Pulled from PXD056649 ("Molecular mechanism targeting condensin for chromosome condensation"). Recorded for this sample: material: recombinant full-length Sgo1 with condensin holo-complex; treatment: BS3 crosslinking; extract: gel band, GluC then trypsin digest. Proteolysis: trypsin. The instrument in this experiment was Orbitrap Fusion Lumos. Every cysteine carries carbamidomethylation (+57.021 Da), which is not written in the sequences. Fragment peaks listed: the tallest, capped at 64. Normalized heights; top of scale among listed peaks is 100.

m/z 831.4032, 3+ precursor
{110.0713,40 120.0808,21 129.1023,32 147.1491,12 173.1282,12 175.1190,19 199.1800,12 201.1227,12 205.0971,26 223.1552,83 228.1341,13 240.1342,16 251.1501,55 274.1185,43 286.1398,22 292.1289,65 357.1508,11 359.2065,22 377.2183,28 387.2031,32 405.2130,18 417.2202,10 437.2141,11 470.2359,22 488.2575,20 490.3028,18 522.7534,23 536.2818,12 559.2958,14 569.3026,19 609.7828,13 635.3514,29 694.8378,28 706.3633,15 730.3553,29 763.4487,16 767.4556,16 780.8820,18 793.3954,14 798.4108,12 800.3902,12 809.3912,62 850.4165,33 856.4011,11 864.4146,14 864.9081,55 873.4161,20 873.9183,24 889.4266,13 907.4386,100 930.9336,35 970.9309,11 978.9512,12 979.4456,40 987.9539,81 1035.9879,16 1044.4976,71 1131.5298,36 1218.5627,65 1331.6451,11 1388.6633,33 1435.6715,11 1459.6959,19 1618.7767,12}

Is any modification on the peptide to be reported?
Nope.

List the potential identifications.
FGSLINDQGTAGLSSHGGSFAAQNR
Assignment confidence: confident
Also possible: none found

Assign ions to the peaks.
907.44: y9
987.95: y20++
1044.50: y10
1218.56: y12
292.13: b3
809.39: y17++
864.91: y18-NH3++
274.12: b3-H2O
110.07: imm. H
979.45: y20-NH3++
1131.53: y11
930.93: y19++
1388.66: y14
850.42: y8
387.20: b4-H2O
730.36: y15++
377.22: a4
694.84: y14++
205.10: b2
873.92: y18++ isotope
522.75: y10++
120.08: imm. F
488.26: y4
873.42: y18++
1459.70: y15
175.12: y1
780.88: y16++
405.21: b4
1035.99: y21-NH3++
706.36: y6
864.41: y18-H2O++
559.30: y5
793.40: y7
228.13: int(IN)
609.78: y12++
889.43: y9-H2O
800.39: y17-H2O++
173.13: int(SL-CO)
978.95: y20-H2O++
201.12: int(SL)
1331.65: y13
417.22: y3

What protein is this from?
Nitrogen permease reactivator protein (NPR1, P22211), residues 123 to 147.

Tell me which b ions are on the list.
b2, b3 and b4.